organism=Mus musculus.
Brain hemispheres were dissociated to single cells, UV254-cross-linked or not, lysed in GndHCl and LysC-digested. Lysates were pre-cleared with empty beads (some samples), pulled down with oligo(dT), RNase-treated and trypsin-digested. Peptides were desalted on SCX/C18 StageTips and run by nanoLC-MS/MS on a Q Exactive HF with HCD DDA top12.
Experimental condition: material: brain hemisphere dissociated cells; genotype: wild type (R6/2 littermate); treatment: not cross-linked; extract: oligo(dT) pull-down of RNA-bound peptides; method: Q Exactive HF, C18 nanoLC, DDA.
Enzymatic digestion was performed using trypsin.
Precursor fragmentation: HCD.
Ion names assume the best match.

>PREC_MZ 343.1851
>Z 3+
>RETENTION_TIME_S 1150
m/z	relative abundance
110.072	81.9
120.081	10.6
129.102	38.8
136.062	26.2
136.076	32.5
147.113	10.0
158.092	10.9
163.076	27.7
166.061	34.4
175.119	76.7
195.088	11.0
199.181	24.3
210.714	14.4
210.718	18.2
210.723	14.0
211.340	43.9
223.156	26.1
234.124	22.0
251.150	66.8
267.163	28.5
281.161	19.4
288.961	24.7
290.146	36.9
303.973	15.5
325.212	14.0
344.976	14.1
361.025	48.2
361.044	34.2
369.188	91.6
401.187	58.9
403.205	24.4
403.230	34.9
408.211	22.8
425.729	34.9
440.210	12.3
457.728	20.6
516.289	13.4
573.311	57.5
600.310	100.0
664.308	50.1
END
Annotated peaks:
mz,ion
175.12,y1
290.15,y2
403.23,y3
664.31,y6
401.19,y7 2+
457.73,y8 2+
158.09,y1-NH3
600.31,y6-CH4SO
369.19,y7-CH4SO 2+
425.73,y8-CH4SO 2+
199.18,a2
110.07,immonium H
Assignment: ILHGGM[+15.9949]IDR, firm, 99%
Theoretical neutral mass: 1026.5280 Da | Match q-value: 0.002 | Protein: Protein PALS2 (Pals2, Q9JLB0) | Position in protein: 156-164 | Organism: Mus musculus | Stretches of unproven order: G4-M6